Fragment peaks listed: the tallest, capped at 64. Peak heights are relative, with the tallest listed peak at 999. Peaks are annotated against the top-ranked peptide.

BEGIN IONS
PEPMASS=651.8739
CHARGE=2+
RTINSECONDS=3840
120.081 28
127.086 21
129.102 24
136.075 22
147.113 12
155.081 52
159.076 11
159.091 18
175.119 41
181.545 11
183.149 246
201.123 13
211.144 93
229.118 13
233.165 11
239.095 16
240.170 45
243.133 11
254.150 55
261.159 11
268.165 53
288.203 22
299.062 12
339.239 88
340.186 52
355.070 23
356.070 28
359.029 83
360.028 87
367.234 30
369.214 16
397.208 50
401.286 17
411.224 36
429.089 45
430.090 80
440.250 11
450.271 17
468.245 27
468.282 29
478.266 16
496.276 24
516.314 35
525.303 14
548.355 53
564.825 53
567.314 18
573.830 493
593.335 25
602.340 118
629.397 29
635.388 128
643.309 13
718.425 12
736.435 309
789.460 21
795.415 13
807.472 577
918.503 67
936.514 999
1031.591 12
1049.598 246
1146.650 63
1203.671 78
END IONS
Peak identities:
- 936.514: y8
- 807.472: y7
- 573.830: y10²⁺
- 736.435: y6
- 183.149: internal PI-CO
- 1049.598: y9
- 635.388: y5
- 602.340: y11²⁺
- 211.144: internal PI
- 339.239: a4
- 1203.671: y11
- 918.503: y8-H2O
- 1146.650: y10
- 254.150: b3
- 548.355: y4
- 268.165: internal GPI
- 564.825: y10-H2O²⁺
- 155.081: internal GP
- 340.186: internal PIE
- 397.208: internal GPIE
- 175.119: y1
- 411.224: internal PIEA
- 367.234: b4
- 468.282: a5
- 120.081: F immonium
- 593.335: y11-H2O²⁺
- 129.102: a2
- 496.276: b5
- 288.203: y2
- 127.086: internal GP-CO
- 789.460: y7-H2O
- 567.314: b6
- 401.286: y3
- 478.266: b5-H2O
- 525.303: y9²⁺
- 1031.591: y9-H2O
- 718.425: y6-H2O
- 233.165: internal FI-CO
- 243.133: internal IE
- 261.159: internal FI
Peptide matches:
- VGPIEATSFILR (99%)
Formula: C60H99N15O17 | Explained intensity: 86% | Bond coverage: 11 of 11 | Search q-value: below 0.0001 | From protein: Interleukin-27 subunit beta (EBI3, Q14213) | Measured neutral mass: 1301.733 Da

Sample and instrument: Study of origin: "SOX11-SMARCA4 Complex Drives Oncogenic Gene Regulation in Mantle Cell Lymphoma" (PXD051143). organism=Homo sapiens. Sample conditions: strain: JVM2; material: nuclear protein extract; genotype: BioID2-SOX11 fusion; treatment: doxycycline 0.1 ug/mL and biotin 50 uM; time: 24 h; extract: streptavidin pull-down of biotinylated proteins. Proteins were cut into peptides with trypsin. How were the spectra acquired? On Orbitrap Fusion Lumos, using HCD.